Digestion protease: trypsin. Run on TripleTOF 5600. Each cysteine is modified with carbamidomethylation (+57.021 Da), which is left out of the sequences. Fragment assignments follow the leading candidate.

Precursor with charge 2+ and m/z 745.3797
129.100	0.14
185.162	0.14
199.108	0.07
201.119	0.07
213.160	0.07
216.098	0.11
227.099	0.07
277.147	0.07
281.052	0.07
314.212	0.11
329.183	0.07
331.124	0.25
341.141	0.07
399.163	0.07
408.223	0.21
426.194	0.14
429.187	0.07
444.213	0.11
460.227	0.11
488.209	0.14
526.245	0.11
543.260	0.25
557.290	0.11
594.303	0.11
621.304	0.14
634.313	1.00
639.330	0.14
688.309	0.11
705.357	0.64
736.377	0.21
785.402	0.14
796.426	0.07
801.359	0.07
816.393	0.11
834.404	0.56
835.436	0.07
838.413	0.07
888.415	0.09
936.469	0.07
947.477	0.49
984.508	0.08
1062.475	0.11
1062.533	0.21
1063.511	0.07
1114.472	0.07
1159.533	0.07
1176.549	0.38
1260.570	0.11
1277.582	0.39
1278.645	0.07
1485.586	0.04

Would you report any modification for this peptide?
None to report.

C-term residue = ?
Lysine (K)

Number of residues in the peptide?
It has 13 residues.

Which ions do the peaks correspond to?
408.223: y(3); 634.313: y(5); 705.357: y(6); 834.404: y(7); 947.477: y(8); 1176.549: y(10); 1277.582: y(11); 213.160: b(2); 314.212: b(3); 785.402: b(7); 129.100: y(1)-H2O; 816.393: y(7)-H2O; 1159.533: y(10)-NH3; 1260.570: y(11)-NH3; 526.245: b(5)-NH3; 639.330: b(6)-NH3; 936.469: b(9)-NH3; 185.162: a(2); 736.377: parent-H2O(2+); 216.098: int TN; 329.183: int LTN; 331.124: int TND; 488.209: int PENF

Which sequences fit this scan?
VLTNDIEAPENFK (confidence 99%)

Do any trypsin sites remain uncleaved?
There are none.

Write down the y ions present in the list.
y3, y5, y6, y7, y8, y10 and y11.

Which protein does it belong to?
Maestro heat like repeat family member 2B (MROH2B, A0A8D1GKI3), residues 915 to 927 (shared; other genes: 1).